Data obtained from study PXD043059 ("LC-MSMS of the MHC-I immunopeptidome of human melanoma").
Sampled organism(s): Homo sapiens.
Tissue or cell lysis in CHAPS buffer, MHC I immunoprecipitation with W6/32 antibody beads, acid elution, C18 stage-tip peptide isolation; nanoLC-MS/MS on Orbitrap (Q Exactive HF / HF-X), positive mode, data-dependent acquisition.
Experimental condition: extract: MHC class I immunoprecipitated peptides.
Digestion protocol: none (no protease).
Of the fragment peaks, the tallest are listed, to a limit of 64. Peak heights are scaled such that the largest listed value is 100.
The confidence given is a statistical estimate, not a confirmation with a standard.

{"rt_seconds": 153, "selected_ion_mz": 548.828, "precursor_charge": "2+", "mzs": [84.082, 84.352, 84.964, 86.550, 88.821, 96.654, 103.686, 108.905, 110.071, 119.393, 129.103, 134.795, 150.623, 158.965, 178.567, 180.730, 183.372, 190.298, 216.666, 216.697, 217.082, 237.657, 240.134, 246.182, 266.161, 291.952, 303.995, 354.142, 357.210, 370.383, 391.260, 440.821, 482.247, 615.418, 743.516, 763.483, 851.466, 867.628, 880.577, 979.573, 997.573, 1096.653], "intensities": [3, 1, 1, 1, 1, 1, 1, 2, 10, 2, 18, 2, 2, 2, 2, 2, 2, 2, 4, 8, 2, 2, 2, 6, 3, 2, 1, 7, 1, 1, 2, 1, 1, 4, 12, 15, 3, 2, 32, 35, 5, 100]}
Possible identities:
* SEHKKLQKV, very high, 99%
Mods: none
Calculated monoisotopic mass: 1095.6400 Da
Cleavages seen: 5 of 8
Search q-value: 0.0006
Species: Homo sapiens
Neutral mass: 1095.641 Da
Order not fixed by the main ion series: S1-E2, K5-Q7
Interpreted peaks:
- 84.08: immonium K-NH3
- 110.07: immonium H
- 217.08: b2
- 246.18: y2
- 354.14: b3
- 357.21: y3-NH3
- 615.42: y5
- 743.52: y6
- 851.47: b7
- 880.58: y7
- 979.57: b8
- 1096.65: precursor